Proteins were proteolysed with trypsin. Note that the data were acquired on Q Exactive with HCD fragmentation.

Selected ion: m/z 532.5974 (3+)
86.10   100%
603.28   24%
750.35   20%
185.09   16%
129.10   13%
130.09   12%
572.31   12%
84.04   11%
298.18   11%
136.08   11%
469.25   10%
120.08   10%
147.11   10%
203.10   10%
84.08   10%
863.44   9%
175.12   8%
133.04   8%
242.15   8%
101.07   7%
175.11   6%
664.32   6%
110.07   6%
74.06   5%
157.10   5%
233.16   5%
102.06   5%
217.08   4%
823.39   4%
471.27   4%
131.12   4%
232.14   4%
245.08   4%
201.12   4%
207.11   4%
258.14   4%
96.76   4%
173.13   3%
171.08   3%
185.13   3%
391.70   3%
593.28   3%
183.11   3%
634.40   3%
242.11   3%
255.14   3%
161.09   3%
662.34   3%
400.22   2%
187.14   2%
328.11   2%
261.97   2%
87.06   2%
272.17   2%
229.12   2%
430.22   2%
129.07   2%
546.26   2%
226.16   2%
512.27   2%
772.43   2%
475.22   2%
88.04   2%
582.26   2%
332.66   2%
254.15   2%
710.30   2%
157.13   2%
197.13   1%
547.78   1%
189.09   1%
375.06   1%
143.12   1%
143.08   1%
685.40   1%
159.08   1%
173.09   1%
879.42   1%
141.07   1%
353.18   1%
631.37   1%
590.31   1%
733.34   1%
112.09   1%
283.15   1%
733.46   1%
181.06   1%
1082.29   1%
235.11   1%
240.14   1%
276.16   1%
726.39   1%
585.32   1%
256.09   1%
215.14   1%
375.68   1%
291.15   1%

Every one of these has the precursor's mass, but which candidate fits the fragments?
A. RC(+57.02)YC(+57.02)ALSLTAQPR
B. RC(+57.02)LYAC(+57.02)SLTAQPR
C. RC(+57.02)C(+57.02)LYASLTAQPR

B
The b and y ions that match come to 8 for A, 12 for B and 8 for C.

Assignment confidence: 99%
Fragment matches: 74.06: immonium T | 84.04: immonium Q-NH3 | 86.10: immonium L/I | 101.07: immonium Q | 112.09: immonium R-NH3 | 133.04: immonium C(cam) | 136.08: immonium Y | 159.08: b_2++ | 175.12: y_1 | 255.14: y_2-NH3 | 272.17: y_2 | 332.66: b_5++ | 400.22: y_3 | 430.22: b_3 | 471.27: y_4 | 572.31: y_5 | 593.28: b_4 | 664.32: b_5 | 685.40: y_6 | 772.43: y_7
Likely interfering peptide: TTLFGANEGR (2+, m/z 533.27): 203.10: b_2 | 232.14: y_2 | 475.22: y_4 | 546.26: y_5 | 603.28: y_6 | 750.35: y_7 | 863.44: y_8